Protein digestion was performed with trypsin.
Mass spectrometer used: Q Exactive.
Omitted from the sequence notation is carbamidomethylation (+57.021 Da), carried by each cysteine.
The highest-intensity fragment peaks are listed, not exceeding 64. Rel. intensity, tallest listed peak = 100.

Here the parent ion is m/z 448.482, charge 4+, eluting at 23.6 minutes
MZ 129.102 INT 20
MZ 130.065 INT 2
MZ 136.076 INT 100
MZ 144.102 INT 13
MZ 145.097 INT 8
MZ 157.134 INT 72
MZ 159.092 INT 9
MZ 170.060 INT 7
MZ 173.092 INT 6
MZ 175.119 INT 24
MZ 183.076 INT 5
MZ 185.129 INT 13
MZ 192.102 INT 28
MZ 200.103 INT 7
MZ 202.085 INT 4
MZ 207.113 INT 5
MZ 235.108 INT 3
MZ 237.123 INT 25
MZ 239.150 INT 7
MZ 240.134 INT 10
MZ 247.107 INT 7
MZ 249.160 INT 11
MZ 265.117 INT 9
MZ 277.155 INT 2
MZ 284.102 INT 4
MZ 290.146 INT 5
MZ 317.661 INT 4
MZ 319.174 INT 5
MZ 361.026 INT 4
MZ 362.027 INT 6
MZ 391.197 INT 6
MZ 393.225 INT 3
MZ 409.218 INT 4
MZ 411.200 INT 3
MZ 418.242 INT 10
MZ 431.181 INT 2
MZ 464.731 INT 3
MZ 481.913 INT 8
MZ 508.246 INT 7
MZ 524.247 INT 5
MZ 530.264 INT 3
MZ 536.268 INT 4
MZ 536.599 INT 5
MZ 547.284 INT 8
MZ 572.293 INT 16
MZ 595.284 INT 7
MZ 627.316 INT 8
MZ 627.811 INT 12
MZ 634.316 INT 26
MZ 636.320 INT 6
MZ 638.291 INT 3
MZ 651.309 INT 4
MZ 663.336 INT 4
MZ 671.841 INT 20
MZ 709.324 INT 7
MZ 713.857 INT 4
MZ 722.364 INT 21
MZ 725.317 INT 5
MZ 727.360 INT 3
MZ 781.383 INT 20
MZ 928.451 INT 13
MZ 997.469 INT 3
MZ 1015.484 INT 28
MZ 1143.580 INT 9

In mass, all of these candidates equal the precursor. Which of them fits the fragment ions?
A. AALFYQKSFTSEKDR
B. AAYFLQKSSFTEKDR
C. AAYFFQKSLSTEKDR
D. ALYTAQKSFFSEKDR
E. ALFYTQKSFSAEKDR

It is D, ALYTAQKSFFSEKDR. Matched b and y ions per candidate: 7 for A, 7 for B, 6 for C, 20 for D and 6 for E.

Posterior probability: 0.99
Ions assigned:
- imm Y, 136.076
- TA-CO internal, 145.097
- a2, 157.134
- TA internal, 173.092
- y1, 175.119
- b2, 185.129
- AQ internal, 200.103
- SF-CO internal, 207.113
- SF internal, 235.108
- YT-CO internal, 237.123
- YT-H2O internal, 247.107
- LY-CO internal, 249.160
- YT internal, 265.117
- LY internal, 277.155
- y2, 290.146
- y5++, 317.661
- y6++, 391.197
- y3, 418.242
- y7++, 464.731
- y12+++, 481.913
- y8++, 508.246
- y13+++, 536.268
- y13+++ M+1, 536.599
- y4, 547.284
- y9++, 572.293
- y10-H2O++, 627.316
- y10-NH3++, 627.811
- y5, 634.316
- y10++, 636.320
- y11++, 671.841
- y12-NH3++, 713.857
- y12++, 722.364
- y6, 781.383
- y7, 928.451
- y8-H2O, 997.469
- y8, 1015.484
- y9, 1143.580